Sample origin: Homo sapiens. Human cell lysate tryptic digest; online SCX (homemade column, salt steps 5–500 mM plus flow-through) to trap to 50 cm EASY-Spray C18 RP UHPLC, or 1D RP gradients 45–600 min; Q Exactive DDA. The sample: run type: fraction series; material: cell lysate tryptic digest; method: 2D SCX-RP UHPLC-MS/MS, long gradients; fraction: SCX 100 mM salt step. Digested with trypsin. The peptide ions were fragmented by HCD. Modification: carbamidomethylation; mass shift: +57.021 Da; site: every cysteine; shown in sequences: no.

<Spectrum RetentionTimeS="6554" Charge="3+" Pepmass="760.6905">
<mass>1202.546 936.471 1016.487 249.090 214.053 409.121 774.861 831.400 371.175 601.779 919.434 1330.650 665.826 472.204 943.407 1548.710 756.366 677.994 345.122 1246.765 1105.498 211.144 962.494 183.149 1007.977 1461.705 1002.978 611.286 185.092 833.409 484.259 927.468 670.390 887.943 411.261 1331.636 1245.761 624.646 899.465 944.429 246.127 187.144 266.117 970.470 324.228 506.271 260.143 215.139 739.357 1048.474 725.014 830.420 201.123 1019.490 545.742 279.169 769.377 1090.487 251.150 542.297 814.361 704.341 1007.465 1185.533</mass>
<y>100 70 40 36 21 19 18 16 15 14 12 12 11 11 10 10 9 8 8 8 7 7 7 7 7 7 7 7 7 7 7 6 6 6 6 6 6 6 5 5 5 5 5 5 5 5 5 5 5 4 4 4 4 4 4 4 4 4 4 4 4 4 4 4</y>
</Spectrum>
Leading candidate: TM[Oxidation]CPLLSMKPGEYSYFSPR - 0.99
Mods: oxidation on M2; Elemental formula: C101H154N24O30S3; Calculated monoisotopic mass: 2279.0425 Da; Explained intensity: 73%; From protein: Condensin complex subunit 2 (NCAPH, Q15003); Organism: Homo sapiens; Precursor neutral mass: 2279.050 Da; Stretches of unproven order: T1-M2, S7-M8, S14-Y15, F16-R19
Peak assignments: 506.271 [y4]; 756.366 [y6]; 919.434 [y7]; 1048.474 [y8]; 1105.498 [y9]; 1202.546 [y10]; 601.779 [y10^2+]; 1330.650 [y11]; 665.826 [y11^2+]; 1548.710 [y13]; 774.861 [y13^2+]; 831.400 [y14^2+]; 887.943 [y15^2+]; 936.471 [y16^2+]; 624.646 [y16^3+]; 1016.487 [y17^2+]; 677.994 [y17^3+]; 249.090 [b2]; 409.121 [b3]; 927.468 [y16-H2O^2+]; 1007.977 [y17-NH3^2+]; 185.092 [b2-CH4SO]; 345.122 [b3-CH4SO]; 739.357 [p-CH4SO^3+]; 183.149 [internal-PL-CO]; 201.123 [internal-LS]; 211.144 [internal-PL]; 260.143 [internal-MK]; 324.228 [internal-PLL]; 371.175 [internal-CPL]; 411.261 [internal-PLLS]; 484.259 [internal-CPLL]; 542.297 [internal-PLLSM]